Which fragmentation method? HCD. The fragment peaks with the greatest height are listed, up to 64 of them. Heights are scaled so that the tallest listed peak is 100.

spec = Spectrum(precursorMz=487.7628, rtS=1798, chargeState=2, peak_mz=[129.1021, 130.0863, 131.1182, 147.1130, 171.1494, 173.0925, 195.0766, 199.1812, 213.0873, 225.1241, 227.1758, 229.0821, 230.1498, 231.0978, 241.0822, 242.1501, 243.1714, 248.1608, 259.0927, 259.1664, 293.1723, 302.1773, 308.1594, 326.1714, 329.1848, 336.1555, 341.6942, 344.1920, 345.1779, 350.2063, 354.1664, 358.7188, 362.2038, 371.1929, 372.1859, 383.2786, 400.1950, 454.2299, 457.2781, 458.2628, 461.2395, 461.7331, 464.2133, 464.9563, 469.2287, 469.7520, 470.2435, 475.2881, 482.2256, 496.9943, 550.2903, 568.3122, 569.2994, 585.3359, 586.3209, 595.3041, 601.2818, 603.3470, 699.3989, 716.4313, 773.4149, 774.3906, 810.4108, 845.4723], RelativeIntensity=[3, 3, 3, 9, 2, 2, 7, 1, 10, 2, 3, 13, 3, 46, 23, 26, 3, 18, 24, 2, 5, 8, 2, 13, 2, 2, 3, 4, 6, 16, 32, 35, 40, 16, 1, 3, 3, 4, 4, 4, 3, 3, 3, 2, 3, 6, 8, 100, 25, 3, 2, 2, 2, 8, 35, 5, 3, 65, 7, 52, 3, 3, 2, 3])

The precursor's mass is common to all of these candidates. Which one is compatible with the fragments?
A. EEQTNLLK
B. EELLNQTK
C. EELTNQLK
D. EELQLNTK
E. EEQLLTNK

Choose D, EELQLNTK. Ion types: b and y; matched: 5 for A, 8 for B, 7 for C, 10 for D and 7 for E.

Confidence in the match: confident
Ion assignments:
y4+: 475.2881
y5+: 603.3470
y6+: 716.4313
a2+: 231.0978
y3+: 362.2038
y5-NH3+: 586.3209
y6++: 358.7188
b3-H2O+: 354.1664
int LQ: 242.1501
b4-H2O+: 482.2256
b2+: 259.0927
b2-H2O+: 241.0822
y2+: 248.1608
y6-NH3++: 350.2063
int ELQ: 371.1929
y1+: 147.1130
y5-H2O+: 585.3359
y5++: 302.1773
y6-NH3+: 699.3989
y3-NH3+: 345.1779
y5-H2O++: 293.1723
b5-H2O+: 595.3041
y4-H2O+: 457.2781
y4-NH3+: 458.2628
y3-H2O+: 344.1920
y7+: 845.4723
y2-H2O+: 230.1498
y1-H2O+: 129.1021
y1-NH3+: 130.0863
int LNT: 329.1848